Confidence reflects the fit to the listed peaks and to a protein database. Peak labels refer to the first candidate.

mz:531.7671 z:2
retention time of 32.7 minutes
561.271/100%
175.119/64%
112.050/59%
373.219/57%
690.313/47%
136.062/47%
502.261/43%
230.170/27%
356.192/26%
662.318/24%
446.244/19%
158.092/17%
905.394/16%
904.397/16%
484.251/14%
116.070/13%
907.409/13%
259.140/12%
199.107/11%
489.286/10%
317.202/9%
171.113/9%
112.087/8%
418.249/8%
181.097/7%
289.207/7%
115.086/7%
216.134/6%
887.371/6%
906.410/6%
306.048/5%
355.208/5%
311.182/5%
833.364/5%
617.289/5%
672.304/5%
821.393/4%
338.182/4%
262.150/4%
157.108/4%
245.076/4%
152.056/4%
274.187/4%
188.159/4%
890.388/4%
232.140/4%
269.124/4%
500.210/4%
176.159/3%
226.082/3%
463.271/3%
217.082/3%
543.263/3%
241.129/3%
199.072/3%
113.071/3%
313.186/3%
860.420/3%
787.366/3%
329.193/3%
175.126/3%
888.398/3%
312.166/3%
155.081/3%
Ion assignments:
- y1 +R, 175.119
- y3 +PT, 373.219
- y4 +E, 502.261
- y5 +D, 617.289
- b1 +[+229.1629]-S, 317.202
- b2 +E, 446.244
- b3 +D, 561.271
- b4 +E, 690.313
- b5 +P, 787.366
- y1-H2O, 157.108
- y1-NH3, 158.092
- y2-NH3, 259.140
- y3-H2O, 355.208
- y3-NH3, 356.192
- y4-H2O, 484.251
- b3-H2O, 543.263
- b4-H2O, 672.304
- a1, 289.207
- a2, 418.249
- a4, 662.318
- int(PT-CO), 171.113
- int(PT-H2O), 181.097
- int(PT), 199.107
- int(ED-CO), 217.082
- int(ED), 245.076
- imm R-NH3, 112.087
- intact tag, 230.170
Suggested sequence: [+229.1629]-SEDEPTR
Chance of being right: 99%
Modified residues: a TMT 6/10/11-plex tag on the N-terminus
Cleavages seen: 6 of 6
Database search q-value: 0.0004
Precursor neutral mass: 1061.520 Da

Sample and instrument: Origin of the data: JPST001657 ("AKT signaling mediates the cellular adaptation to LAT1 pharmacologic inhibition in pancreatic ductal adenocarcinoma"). Sample origin: Homo sapiens. Experimental condition: strain: MIA PaCa-2; material: cells. Enzyme: trypsin. The mass spectrometer was Q Exactive.